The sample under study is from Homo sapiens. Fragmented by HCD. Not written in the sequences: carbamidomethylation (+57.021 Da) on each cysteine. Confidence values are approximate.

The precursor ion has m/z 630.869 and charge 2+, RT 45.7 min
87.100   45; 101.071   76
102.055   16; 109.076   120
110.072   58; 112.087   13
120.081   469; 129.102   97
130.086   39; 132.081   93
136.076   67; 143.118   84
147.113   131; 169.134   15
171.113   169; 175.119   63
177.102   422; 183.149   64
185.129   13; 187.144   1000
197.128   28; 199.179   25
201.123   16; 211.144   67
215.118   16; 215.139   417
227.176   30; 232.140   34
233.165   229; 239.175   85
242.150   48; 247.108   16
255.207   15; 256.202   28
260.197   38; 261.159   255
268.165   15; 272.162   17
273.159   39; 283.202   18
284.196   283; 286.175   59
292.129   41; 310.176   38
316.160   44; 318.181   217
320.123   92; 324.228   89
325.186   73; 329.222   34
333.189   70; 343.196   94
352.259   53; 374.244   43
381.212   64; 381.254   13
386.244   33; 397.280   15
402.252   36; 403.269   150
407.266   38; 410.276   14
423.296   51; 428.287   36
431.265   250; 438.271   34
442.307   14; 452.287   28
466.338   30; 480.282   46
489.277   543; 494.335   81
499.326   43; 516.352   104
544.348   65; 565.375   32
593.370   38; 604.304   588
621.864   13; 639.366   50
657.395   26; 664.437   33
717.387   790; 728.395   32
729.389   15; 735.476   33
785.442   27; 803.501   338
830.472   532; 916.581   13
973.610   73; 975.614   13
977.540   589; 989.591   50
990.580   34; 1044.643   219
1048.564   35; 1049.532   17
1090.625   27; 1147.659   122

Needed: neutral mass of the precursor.
1259.723 Da. Working: subtract the proton mass 1.00728 from the m/z, then multiply by 2.

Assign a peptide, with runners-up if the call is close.
IGIFLIDGVTGR
Assignment confidence: confident

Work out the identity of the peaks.
175.119  y1 +R
232.140  y2 +G
333.189  y3 +T
489.277  y5 +GV
604.304  y6 +D
717.387  y7 +I
830.472  y8 +L
977.540  y9 +F
1090.625  y10 +I
171.113  b2 +IG
284.196  b3 +I
431.265  b4 +F
544.348  b5 +L
316.160  y3-NH3
143.118  a2
256.202  a3
403.269  a4
516.352  a5
621.864  prec-H2O++
199.179  internal LI-CO
201.123  internal VT
227.176  internal LI
233.165  internal IF-CO
261.159  internal IF
318.181  internal GIF
374.244  internal IFL
112.087  R-NH3 immonium
120.081  F immonium
Further peaks fit a co-eluting peptide: TLAGLPLLVAYK (2+, m/z 629.89): y1 147.113, b2 215.139, b3 286.175, y2 310.176, b4 343.196, y3 381.212, y4 480.282, y7 803.501, y8 916.581, y9 973.610, y10 1044.643